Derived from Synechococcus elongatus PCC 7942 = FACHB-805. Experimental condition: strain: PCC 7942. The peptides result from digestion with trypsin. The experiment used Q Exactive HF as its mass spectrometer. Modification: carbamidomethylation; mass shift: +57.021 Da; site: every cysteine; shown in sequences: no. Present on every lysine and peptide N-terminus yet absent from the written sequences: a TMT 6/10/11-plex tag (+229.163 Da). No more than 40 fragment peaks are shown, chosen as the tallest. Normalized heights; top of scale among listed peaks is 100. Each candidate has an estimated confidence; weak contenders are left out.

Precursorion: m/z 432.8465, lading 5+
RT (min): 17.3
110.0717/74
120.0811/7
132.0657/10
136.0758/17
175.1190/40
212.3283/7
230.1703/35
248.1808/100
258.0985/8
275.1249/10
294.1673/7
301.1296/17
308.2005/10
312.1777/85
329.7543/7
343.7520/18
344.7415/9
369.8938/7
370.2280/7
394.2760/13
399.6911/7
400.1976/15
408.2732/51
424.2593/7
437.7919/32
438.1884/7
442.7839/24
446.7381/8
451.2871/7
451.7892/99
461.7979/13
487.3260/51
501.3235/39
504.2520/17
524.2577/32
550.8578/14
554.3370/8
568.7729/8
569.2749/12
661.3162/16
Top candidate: VKESVVVYHHPDHR, 0.99
Chemical formula: C92[13C]8H156N26[15N]2O25 | Precursor error: -2.0 ppm | Intensity explained: 63% | Cleavages seen: 10 of 13 | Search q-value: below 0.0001 | Protein: Ferredoxin-thioredoxin reductase, variable chain (ftrV, P24018) | Species: Synechococcus sp. | Observed mass: 2159.196 Da | Residues whose order the peaks leave open: V1-K2, V7-Y8, P11-D12
Marked peaks: imm. H = 110.07, imm. Y = 136.08, y1 = 175.12, whole tag = 230.17, HH internal = 275.12, y2-H2O = 294.17, YH internal = 301.13, y2 = 312.18, b2++ = 343.75, y6++ = 399.69, VYH internal = 400.20, b3++ = 408.27, YHH internal = 438.19, b4-H2O++ = 442.78, b4++ = 451.79, b5++ = 501.32, y4 = 524.26, b6++ = 550.86, y5 = 661.32